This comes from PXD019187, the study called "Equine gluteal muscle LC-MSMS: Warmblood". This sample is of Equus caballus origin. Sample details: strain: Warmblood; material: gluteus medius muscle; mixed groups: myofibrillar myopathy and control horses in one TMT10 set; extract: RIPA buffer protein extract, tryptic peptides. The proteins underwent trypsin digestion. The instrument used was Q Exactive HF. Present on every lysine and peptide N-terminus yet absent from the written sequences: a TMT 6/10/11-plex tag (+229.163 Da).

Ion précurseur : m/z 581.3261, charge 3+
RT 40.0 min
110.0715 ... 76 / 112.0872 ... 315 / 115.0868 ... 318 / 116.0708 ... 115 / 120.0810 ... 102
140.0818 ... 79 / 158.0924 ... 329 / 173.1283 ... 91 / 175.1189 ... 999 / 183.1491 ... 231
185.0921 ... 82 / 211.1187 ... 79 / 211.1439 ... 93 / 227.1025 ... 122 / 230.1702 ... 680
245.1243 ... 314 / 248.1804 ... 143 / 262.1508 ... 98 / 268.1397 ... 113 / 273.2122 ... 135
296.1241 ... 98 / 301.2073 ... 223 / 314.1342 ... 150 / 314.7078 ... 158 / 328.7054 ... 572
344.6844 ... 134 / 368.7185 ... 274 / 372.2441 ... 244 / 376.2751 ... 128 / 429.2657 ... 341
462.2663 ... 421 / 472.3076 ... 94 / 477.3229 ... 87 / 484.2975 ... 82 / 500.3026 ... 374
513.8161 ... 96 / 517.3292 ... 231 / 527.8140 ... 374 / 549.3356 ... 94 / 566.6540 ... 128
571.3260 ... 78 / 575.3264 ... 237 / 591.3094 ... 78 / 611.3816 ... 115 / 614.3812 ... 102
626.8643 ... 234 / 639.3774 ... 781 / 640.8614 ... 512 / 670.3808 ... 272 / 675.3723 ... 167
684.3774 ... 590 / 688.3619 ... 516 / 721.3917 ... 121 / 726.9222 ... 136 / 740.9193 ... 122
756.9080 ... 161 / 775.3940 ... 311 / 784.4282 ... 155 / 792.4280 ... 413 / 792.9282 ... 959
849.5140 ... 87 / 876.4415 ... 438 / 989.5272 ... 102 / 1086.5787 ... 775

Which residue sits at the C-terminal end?
Arginine, symbol R.

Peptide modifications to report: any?
None to report.

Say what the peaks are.
y1 +R 175.1189, y2 +S 262.1508, y4 +SL 462.2663, y5 +E 591.3094, y6 +P 688.3619, y6^2 344.6844, y7 +S 775.3940, y8 +T 876.4415, y9 +L 989.5272, y10 +P 1086.5787, y14^2 721.3917, b1 +A 301.2073, b2 +A 372.2441, b3 +G 429.2657, b4 +A 500.3026, b5^2 +R 328.7054, b8^2 +PLT 484.2975, b9^2 +S 527.8140, b11^2 +PE 640.8614, b12^2 +S 684.3774, b13^2 +L 740.9193, b14^2 +S 784.4282, y1-NH3 158.0924, y2-NH3 245.1243, b5-NH3 639.3774, b6-NH3^2 368.7185, b7-NH3 849.5140, b12-H2O^2 675.3723, a1 273.2122, a4 472.3076, precursor-H2O^3 575.3264, PL-CO internal 183.1491, SP internal 185.0921, PL internal 211.1439, PE internal 227.1025, SPE-H2O internal 296.1241, SPE internal 314.1342, immonium R-NH3 112.0872, tag ion 230.1702

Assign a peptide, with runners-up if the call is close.
AAGARPLTSPESLSR (very strong, 99%)

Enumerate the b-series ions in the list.
b1, b2, b3, b4, b5, b8, b9, b11, b12, b13 and b14.